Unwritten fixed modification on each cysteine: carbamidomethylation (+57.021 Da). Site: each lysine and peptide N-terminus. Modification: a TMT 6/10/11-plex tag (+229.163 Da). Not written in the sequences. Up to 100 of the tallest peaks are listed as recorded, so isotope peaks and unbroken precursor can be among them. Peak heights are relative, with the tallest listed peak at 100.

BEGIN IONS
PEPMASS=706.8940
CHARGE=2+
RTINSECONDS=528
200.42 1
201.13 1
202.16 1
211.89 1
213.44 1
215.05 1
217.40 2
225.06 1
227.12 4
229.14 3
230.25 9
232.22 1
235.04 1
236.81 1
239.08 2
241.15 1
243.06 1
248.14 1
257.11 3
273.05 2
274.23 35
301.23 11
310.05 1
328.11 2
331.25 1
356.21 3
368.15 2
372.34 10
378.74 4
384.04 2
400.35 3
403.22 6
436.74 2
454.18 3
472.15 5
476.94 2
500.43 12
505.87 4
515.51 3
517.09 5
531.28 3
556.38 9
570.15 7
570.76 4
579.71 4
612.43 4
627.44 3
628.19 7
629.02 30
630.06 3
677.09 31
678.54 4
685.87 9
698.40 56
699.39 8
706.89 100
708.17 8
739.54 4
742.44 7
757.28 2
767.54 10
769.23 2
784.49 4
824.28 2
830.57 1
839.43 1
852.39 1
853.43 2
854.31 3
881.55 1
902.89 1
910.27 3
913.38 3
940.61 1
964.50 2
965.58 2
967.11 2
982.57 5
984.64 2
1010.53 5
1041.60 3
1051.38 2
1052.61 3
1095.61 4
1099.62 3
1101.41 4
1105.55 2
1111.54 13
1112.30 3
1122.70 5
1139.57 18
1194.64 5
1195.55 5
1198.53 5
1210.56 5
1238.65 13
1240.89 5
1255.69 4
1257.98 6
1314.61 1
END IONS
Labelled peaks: y2 274.23 | b8 1139.57 | b9 1238.65 | b3 500.43 | b1 301.23 | b2 372.34 | b5-NH3 or y6-H2O 767.54 | y3 403.22 | b7 1010.53 | a7 982.57 | a3 472.15 | b5 784.49 | y9-NH3 1095.61 | y7 913.38 | y2-NH3 257.11 | y8 1041.60 | b6 881.55
Peptide candidates:
#1 AAQQRPEEVR (0.99)
Modified residues: only the fixed ones; Formula: C56[13C]4H102N19[15N]O19; Precursor error: -0.0 ppm; Explained intensity: 24%; Neutral mass: 1411.773 Da; Order taken from the database: Q4-R5

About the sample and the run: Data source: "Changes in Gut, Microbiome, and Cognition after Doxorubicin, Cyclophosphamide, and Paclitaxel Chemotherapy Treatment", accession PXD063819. Material from Mus musculus was analysed. Proteins were subjected to digestion with trypsin. The data come from Orbitrap Eclipse. MS2 resolution: low (0.5 m/z tolerance).